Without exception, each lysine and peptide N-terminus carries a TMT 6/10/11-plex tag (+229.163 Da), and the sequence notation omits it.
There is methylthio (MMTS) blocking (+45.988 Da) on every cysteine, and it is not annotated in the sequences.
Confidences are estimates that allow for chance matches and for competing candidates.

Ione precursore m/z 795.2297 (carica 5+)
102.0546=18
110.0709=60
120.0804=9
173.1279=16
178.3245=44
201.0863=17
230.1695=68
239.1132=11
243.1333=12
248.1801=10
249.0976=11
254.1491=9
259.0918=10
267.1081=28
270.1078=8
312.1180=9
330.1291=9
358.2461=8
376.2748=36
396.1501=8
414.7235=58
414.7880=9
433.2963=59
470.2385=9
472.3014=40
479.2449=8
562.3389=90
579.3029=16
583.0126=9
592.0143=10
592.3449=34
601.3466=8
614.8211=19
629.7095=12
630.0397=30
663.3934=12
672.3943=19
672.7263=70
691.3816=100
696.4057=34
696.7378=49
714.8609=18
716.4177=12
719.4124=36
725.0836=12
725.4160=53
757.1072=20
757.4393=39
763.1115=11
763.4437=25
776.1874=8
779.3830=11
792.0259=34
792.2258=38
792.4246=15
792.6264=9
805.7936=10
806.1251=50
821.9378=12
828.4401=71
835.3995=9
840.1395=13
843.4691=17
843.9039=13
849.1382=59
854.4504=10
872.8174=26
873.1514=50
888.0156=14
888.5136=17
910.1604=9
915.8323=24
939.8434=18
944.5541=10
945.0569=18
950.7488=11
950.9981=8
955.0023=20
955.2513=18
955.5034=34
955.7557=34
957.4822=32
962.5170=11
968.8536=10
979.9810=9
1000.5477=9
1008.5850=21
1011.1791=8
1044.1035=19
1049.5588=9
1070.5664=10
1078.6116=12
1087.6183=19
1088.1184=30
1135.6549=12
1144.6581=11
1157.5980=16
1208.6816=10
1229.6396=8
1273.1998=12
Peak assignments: 102.0546: immonium E, 110.0709: immonium H, 230.1695: cleaved tag, 312.1180: internal EEA-H2O, 330.1291: internal EEA, 358.2461: b2++, 376.2748: y1, 396.1501: internal EHE, 414.7235: y5++, 414.7880: b3++, 433.2963: y2, 470.2385: y6-H2O++, 472.3014: b4++, 479.2449: y6++, 562.3389: y3, 579.3029: y8++, 592.0143: b9+++, 592.3449: b6-NH3++, 614.8211: y9++, 629.7095: b10+++, 672.3943: b11+++, 691.3816: y4, 714.8609: y11++, 725.0836: b13+++, 779.3830: y12++, 805.7936: b15+++, 828.4401: y5, 843.9039: y13++, 957.4822: y6, 1070.5664: y7, 1078.6116: b13-NH3++, 1157.5980: y8
Candidates:
#1 KQIDQEKSELQASLEEAEASLEHEEGK	confident, 98%
PTMs: only the fixed ones
Elemental formula: C159[13C]16H287N39[15N]4O60
Calculated mass: 3971.1147 Da
Precursor error: -0.6 ppm
Intensity explained: 40%
Bonds covered: 19 of 26
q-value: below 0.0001
From protein: Myosin-4 (Myh4, Q5SX39)
Location: 1535-1561
Protein's organism: Mus musculus
Order not fixed by the main ion series: K1-Q2, Q5-E9, A12-S13, A17-E18

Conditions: organism=Mus musculus. Conditions of this sample: strain: C57BL/6J; material: quadriceps muscle; extract: TiO2 phosphopeptide enrichment (acetyl-lysine flow-through); sex: female; mixed groups: young, aged, aged + Corylin, pooled reference. Proteolysis: trypsin. Measurements were performed with Orbitrap Fusion Lumos as the instrument.